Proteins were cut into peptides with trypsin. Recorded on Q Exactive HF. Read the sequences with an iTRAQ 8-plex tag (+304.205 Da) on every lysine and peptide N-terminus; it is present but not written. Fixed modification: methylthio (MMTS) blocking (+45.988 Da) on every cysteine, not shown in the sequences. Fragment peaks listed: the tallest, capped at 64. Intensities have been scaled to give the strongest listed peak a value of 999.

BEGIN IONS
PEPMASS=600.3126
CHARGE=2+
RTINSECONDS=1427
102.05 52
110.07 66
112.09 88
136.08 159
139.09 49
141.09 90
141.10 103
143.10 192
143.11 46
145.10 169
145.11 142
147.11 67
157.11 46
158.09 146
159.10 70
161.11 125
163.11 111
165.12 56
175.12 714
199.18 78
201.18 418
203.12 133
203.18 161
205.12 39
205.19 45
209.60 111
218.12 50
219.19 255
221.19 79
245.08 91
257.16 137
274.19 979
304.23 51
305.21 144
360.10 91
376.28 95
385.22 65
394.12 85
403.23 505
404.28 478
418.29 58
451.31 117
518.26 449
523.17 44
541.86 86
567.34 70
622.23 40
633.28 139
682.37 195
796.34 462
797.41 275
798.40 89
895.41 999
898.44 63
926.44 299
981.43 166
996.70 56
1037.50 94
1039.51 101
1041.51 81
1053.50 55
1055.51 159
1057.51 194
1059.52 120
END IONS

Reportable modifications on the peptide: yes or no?
No modifications to list.

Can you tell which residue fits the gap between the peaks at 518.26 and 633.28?
The gap comes to 115.02. The residue that fits is aspartate (D), residue mass 115.03.

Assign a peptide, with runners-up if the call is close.
  VYDDEVR, confident

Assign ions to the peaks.
m/z 102.05: E immonium
m/z 112.09: R-NH3 immonium
m/z 136.08: Y immonium
m/z 157.11: y1-H2O+
m/z 158.09: y1-NH3+
m/z 175.12: y1+
m/z 245.08: int(DE)
m/z 257.16: y2-NH3+
m/z 274.19: y2+
m/z 305.21: intact tag
m/z 360.10: int(DDE)
m/z 376.28: a1+
m/z 385.22: y3-H2O+
m/z 394.12: int(YDD)
m/z 403.23: y3+
m/z 404.28: b1+
m/z 518.26: y4+
m/z 523.17: int(YDDE)
m/z 567.34: b2+
m/z 633.28: y5+
m/z 682.37: b3+
m/z 796.34: y6+
m/z 797.41: b4+
m/z 898.44: a5+
m/z 926.44: b5+

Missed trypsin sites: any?
No missed cleavages.